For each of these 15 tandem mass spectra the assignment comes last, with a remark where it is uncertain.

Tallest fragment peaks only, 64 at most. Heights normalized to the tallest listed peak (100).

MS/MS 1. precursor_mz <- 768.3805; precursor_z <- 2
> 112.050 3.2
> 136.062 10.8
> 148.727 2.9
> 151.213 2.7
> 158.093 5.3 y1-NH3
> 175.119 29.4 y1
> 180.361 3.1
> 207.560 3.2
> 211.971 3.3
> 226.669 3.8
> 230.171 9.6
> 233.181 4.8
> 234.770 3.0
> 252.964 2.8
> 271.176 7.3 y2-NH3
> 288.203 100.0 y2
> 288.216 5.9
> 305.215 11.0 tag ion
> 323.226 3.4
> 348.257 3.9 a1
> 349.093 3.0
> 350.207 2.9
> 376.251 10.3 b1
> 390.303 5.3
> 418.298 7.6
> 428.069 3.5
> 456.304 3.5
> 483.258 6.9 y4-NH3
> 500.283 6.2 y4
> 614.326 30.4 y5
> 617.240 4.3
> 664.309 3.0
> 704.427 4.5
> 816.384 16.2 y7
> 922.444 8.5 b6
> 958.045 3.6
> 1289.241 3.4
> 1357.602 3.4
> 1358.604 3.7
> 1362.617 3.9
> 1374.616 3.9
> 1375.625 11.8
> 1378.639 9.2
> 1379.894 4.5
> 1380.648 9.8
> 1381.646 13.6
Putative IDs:
#1 [TMTpro]-ATQDSDNPDLR, probability 0.99
Backbone bonds with an ion: 6 of 10
Termini: one end was not made by the enzyme

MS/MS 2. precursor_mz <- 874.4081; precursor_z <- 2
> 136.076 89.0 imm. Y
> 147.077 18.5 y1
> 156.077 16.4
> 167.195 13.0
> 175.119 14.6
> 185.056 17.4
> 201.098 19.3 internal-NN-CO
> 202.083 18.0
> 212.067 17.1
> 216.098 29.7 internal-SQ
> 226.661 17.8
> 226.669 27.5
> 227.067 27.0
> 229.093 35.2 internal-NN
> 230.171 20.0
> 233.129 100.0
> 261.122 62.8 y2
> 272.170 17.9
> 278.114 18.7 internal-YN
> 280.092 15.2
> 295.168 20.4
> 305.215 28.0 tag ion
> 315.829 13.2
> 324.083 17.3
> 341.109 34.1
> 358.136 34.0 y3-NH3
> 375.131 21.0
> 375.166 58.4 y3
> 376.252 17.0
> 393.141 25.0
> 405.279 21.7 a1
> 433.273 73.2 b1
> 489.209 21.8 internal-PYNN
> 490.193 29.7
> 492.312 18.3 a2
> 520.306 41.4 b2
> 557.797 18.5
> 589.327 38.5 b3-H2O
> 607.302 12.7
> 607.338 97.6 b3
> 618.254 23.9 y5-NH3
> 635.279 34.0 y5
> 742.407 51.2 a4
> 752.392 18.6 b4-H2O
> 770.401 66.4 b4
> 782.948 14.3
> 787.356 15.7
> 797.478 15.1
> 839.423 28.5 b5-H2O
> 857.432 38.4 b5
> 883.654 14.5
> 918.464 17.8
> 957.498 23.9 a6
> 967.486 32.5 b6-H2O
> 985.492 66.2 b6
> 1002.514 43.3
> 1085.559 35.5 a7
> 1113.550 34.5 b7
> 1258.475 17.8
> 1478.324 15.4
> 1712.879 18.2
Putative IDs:
#1 [TMTpro]-QSSYSQQPYNNQ, probability 0.99
Backbone bonds with an ion: 10 of 11
Termini: one end was not made by the enzyme

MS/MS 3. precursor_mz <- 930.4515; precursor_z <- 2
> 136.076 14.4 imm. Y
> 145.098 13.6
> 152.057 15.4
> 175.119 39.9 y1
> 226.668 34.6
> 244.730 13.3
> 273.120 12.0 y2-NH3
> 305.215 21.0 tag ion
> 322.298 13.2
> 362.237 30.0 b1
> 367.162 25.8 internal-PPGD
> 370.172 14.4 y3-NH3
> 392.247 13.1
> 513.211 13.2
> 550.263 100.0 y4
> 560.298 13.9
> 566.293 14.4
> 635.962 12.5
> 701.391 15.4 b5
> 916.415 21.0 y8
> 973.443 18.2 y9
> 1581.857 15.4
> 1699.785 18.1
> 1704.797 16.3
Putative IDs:
#1 [TMTpro]-GPAGNWGPPGDYPDR, probability 0.90
Backbone bonds with an ion: 6 of 14

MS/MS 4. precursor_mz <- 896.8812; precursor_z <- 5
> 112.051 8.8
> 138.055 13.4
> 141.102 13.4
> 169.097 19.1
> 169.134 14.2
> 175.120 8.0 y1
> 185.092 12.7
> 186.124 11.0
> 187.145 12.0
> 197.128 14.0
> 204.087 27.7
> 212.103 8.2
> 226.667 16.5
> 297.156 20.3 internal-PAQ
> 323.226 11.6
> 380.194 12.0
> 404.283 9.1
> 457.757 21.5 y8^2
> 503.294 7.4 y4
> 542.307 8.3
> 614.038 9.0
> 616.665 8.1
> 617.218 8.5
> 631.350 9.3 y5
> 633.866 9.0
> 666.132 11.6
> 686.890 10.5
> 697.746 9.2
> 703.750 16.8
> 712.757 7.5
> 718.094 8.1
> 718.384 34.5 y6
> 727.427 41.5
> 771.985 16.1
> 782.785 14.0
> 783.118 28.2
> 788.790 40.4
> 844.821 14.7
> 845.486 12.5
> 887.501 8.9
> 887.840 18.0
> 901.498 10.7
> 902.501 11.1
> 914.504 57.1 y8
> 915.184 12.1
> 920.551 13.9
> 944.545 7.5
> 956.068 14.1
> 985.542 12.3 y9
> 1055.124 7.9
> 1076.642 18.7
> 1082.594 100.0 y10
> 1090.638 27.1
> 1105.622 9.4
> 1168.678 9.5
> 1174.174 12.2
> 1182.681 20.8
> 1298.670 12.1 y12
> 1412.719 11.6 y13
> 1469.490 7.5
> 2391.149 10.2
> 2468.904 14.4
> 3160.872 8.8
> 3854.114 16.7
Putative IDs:
#1 [TMTpro]-RVEIQM[Oxidation]PK[TMTpro]PAEAPTAPSPAQTLENSEPAPVSQLQSR as its M+1 isotope, probability 0.85
Backbone bonds with an ion: 9 of 35

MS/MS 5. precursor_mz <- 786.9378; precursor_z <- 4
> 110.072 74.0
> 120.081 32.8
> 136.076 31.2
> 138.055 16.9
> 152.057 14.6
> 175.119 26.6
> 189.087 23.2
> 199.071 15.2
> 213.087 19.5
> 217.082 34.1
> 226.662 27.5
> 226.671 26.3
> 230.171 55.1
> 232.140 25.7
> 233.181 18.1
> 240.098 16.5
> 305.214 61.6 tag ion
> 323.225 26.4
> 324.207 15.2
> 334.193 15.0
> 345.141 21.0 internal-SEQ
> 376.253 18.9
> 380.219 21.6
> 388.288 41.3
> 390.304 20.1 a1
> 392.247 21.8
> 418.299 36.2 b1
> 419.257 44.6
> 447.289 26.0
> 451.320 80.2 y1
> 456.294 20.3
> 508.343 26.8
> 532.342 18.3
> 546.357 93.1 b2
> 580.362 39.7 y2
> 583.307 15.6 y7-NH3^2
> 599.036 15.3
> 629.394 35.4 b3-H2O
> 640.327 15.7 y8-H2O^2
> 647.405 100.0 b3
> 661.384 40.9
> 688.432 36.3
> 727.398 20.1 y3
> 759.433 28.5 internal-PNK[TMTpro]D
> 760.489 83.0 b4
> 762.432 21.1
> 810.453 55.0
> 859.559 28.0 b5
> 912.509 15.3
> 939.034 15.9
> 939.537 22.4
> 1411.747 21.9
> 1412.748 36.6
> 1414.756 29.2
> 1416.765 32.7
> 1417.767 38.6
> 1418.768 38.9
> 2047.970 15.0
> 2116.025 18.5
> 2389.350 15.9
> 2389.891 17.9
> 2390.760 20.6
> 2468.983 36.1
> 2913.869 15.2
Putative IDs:
#1 [TMTpro]-LQTLVSEQPNK[TMTpro]DVVEQM[Oxidation]EK[TMTpro] as its M+1 isotope, probability 0.85
Backbone bonds with an ion: 8 of 18

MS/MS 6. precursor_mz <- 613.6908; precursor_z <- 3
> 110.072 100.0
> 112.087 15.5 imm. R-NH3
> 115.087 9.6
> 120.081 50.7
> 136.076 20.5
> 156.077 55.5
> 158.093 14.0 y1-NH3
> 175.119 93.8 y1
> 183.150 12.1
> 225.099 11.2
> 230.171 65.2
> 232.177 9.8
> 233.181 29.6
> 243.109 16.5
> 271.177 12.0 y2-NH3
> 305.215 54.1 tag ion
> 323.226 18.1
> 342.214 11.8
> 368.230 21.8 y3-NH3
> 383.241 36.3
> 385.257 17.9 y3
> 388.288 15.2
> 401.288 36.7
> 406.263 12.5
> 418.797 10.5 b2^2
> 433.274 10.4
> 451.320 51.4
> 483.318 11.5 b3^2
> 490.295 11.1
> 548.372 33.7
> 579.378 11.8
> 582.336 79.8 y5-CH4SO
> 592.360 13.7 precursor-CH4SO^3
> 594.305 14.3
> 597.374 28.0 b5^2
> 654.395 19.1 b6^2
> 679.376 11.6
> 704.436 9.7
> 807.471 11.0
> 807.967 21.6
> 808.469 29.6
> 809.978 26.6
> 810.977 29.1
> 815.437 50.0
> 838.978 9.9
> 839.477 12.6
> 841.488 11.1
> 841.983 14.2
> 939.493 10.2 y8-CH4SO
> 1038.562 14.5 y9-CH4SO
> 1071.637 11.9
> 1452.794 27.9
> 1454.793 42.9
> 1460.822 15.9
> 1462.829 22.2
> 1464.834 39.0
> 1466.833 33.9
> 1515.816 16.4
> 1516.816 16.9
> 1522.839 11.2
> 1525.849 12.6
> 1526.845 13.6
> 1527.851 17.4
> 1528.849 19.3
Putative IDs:
#1 [TMTpro]-K[TMTpro]VELDNM[Oxidation]PLR, probability 0.99
Backbone bonds with an ion: 6 of 9
Termini: one end was not made by the enzyme

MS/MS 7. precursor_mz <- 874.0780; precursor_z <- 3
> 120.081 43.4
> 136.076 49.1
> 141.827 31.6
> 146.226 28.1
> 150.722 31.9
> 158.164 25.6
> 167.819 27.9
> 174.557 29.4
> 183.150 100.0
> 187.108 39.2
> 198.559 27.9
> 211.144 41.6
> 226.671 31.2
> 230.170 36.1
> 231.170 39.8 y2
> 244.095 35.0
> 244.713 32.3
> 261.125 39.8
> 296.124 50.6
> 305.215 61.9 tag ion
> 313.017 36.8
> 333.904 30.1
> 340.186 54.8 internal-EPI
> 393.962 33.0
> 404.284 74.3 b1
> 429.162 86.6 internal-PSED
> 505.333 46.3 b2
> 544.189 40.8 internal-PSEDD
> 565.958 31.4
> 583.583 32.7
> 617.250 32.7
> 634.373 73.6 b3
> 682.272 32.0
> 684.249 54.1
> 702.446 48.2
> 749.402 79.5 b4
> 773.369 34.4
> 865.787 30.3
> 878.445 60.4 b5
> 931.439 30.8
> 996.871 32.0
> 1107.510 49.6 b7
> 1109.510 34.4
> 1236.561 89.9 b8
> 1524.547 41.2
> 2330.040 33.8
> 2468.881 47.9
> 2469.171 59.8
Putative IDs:
#1 [TMTpro]-VTEDENDEPIEIPSEDDGTVL, probability 0.90
Backbone bonds with an ion: 8 of 20
Termini: one end was not made by the enzyme

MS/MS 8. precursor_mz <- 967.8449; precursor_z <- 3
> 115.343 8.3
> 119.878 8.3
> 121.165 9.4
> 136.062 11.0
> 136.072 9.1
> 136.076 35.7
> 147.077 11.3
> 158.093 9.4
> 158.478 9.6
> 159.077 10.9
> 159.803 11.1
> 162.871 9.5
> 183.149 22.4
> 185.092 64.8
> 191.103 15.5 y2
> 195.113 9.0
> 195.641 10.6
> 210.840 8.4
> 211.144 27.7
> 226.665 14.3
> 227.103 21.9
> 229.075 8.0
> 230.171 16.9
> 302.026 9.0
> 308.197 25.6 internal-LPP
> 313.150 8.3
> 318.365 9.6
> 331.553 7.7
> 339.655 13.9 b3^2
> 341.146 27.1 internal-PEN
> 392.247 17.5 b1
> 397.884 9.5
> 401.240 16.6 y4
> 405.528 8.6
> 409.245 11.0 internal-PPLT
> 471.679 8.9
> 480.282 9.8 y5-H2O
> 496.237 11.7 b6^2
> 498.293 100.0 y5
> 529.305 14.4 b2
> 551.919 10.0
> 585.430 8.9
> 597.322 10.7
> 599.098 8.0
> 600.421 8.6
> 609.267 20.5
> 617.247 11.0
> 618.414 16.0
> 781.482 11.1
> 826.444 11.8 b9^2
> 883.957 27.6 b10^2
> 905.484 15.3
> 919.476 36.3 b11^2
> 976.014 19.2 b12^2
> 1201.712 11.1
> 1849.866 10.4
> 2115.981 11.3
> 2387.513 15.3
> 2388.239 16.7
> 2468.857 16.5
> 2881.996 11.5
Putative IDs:
#1 [TMTpro]-SHC[Methylthio]IAEVEK[TMTpro]DAIPENLPPLTA, probability 0.99
Backbone bonds with an ion: 11 of 20
Termini: one end was not made by the enzyme

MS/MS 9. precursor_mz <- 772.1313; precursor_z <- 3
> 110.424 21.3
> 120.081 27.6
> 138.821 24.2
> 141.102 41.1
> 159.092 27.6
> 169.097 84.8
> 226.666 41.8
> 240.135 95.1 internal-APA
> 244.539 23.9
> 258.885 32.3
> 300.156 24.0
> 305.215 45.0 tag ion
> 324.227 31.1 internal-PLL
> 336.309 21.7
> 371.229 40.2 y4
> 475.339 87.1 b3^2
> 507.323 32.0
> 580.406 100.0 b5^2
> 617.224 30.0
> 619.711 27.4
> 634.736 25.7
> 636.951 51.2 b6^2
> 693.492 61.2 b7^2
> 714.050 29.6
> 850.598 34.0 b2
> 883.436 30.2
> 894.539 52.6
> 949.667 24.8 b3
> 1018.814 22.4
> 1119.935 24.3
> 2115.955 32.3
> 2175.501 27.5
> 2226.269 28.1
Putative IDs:
#1 [TMTpro]-K[TMTpro]LVPLLLEDGGEAPAAL, probability 0.90
Backbone bonds with an ion: 6 of 16
Termini: one end was not made by the enzyme

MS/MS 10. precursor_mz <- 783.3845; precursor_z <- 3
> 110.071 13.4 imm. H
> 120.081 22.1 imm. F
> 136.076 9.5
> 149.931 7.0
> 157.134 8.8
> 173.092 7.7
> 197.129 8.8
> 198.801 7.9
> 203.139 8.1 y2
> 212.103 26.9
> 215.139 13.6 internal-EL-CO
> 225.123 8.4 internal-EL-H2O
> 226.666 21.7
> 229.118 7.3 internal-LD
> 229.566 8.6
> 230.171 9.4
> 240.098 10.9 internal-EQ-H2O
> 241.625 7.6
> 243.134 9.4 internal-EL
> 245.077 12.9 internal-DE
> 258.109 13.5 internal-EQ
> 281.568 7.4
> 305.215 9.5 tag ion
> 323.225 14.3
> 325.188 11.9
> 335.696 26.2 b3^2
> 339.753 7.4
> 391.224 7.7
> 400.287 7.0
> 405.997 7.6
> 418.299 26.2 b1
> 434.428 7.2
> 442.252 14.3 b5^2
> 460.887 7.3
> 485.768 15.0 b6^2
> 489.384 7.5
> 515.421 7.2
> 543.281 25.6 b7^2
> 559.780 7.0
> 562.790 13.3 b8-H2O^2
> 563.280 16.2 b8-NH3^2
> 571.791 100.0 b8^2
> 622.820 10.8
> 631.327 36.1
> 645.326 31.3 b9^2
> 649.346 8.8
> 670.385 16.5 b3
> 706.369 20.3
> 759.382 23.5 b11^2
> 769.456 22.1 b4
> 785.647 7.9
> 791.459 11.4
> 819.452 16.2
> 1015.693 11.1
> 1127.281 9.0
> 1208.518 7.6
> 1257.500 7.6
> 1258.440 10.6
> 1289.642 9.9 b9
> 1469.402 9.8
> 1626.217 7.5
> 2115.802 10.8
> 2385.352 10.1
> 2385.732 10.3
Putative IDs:
#1 [TMTpro]-LHDVNSDGFLDEQELEAL, probability 0.99
Backbone bonds with an ion: 10 of 17
Termini: one end was not made by the enzyme

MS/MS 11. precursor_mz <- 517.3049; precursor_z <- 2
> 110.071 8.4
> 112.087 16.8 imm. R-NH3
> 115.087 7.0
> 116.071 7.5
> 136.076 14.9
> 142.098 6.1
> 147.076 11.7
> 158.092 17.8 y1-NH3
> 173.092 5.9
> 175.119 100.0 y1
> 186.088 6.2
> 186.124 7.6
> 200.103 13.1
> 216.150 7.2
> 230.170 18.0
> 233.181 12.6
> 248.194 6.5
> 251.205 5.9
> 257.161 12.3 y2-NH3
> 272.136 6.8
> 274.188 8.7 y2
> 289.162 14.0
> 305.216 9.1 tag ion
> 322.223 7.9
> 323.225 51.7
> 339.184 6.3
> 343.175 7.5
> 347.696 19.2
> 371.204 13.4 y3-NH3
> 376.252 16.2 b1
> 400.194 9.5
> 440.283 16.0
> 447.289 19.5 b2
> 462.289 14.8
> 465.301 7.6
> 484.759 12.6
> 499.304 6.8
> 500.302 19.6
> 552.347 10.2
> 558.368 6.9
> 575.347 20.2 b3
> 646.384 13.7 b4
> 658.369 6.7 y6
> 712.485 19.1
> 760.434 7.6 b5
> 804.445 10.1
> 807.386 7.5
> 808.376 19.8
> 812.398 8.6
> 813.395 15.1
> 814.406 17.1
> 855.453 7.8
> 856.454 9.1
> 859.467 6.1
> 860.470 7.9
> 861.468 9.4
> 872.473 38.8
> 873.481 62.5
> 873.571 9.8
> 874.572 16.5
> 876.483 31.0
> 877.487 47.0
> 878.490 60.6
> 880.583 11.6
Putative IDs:
#1 [TMTpro]-AAQANVR, probability 0.99
Backbone bonds with an ion: 6 of 6

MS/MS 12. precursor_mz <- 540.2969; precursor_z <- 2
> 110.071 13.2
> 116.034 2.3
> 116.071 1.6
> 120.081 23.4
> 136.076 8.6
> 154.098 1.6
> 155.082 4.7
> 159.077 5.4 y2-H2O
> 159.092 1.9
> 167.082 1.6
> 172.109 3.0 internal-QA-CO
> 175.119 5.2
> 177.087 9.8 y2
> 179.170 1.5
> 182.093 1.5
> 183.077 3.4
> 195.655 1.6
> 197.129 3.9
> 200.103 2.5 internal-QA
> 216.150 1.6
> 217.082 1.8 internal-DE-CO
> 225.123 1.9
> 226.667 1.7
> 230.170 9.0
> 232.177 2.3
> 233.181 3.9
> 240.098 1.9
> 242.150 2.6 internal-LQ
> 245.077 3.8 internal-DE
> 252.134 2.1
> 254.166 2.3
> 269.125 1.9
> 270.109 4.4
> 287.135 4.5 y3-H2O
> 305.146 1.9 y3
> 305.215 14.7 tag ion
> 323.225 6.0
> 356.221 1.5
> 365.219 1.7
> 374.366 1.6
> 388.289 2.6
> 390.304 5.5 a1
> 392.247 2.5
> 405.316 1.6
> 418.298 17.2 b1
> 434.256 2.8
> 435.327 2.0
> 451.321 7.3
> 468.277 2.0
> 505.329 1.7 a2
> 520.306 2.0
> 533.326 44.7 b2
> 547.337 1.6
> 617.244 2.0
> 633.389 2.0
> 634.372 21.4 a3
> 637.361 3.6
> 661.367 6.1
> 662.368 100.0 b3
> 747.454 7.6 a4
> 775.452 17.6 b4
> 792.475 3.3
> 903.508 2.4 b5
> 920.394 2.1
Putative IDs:
#1 [TMTpro]-LDELQAS, probability 0.90
Backbone bonds with an ion: 5 of 6
Termini: one end was not made by the enzyme

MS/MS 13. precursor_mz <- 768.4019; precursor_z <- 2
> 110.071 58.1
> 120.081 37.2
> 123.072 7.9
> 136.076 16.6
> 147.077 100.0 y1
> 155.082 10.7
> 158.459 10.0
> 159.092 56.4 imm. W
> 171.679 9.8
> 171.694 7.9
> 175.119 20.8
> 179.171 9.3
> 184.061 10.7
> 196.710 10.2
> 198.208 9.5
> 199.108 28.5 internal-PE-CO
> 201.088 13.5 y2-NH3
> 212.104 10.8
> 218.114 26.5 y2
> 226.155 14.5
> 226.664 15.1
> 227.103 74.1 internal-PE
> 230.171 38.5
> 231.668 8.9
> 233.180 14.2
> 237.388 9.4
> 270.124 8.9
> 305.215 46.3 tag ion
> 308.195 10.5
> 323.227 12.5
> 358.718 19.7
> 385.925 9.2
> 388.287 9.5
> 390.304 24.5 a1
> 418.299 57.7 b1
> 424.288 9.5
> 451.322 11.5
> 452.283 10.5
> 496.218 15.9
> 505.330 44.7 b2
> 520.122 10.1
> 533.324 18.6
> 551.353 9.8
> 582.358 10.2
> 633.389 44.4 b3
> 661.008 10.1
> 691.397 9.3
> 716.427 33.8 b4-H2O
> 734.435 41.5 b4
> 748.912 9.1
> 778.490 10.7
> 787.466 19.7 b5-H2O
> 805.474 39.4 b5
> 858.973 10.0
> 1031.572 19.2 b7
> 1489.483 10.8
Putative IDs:
#1 [TMTpro]-ISQTAPEWTAQ, probability 0.99
Backbone bonds with an ion: 8 of 10
Termini: one end was not made by the enzyme

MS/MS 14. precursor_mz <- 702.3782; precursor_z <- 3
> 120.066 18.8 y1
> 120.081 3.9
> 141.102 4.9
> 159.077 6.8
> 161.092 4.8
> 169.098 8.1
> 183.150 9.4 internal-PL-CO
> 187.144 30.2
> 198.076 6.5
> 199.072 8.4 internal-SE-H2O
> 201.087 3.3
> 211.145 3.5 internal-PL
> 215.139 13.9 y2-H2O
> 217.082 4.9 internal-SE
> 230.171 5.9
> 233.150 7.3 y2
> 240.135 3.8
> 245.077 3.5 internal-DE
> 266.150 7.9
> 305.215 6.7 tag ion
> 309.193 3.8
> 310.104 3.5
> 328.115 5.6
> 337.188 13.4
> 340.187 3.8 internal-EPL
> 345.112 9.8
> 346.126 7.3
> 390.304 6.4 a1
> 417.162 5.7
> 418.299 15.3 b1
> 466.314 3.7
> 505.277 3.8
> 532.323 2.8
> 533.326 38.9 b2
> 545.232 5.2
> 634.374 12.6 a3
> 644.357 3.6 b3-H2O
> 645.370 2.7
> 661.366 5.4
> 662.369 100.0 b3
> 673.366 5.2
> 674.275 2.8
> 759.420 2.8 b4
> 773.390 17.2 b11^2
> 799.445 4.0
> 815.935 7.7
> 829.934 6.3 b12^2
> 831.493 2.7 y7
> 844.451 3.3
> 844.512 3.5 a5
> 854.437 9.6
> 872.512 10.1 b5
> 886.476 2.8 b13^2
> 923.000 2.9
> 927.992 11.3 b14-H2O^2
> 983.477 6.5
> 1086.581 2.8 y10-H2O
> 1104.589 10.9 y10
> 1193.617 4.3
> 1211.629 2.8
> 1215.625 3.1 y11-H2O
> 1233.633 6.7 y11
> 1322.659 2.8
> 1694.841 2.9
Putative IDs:
#1 [TMTpro]-IDEPLEGSEDRIITIT, probability 0.99
Backbone bonds with an ion: 12 of 15
Termini: one end was not made by the enzyme

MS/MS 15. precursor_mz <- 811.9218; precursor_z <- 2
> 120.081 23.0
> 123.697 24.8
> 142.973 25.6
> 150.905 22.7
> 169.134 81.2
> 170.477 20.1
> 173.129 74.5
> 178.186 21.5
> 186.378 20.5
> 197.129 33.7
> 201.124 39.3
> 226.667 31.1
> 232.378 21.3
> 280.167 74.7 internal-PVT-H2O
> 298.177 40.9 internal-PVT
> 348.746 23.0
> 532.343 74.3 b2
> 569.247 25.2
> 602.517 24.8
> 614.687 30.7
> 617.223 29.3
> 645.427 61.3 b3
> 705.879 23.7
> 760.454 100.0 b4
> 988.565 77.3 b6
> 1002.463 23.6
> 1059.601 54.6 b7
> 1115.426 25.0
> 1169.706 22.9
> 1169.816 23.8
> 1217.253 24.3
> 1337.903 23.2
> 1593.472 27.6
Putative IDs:
#1 [TMTpro]-NLLDIDAPVTVC[Methylthio], probability 0.75

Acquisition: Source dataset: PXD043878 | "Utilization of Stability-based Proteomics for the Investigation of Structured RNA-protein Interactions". Organism(s): Homo sapiens. Conditions of this sample: strain: LNCaP; material: nuclear lysate. Proteins were cut into peptides with trypsin. Acquired on Orbitrap Exploris 480 with HCD.